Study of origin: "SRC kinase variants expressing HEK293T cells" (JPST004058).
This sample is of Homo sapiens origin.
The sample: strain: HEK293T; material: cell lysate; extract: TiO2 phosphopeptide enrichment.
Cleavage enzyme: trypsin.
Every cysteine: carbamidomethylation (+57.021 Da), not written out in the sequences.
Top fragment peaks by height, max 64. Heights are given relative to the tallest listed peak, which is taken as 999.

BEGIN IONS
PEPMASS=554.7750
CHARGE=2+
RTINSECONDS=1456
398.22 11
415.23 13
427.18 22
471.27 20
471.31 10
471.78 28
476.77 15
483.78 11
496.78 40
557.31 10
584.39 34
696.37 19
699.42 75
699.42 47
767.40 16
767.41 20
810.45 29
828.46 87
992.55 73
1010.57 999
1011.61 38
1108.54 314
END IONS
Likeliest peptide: S[+79.9663]LEDLRAPK - 0.99
Formula: C44H78N13O18P; Theoretical neutral mass: 1107.5325 Da; Share of listed intensity explained: 33%; Bonds covered: 5 of 8; Source protein: DENN domain-containing protein 1A (DENND1A, Q8TEH3); Protein's organism: Homo sapiens; Residues the ladder does not order: R6-K9
Matched peaks: 427.18: b4-H3PO4 | 471.27: y8^2 | 471.31: y4 | 584.39: y5 | 696.37: b6-H3PO4 | 699.42: y6 | 767.41: b7-H3PO4 | 810.45: y7-H2O | 828.46: y7 | 1108.54: parent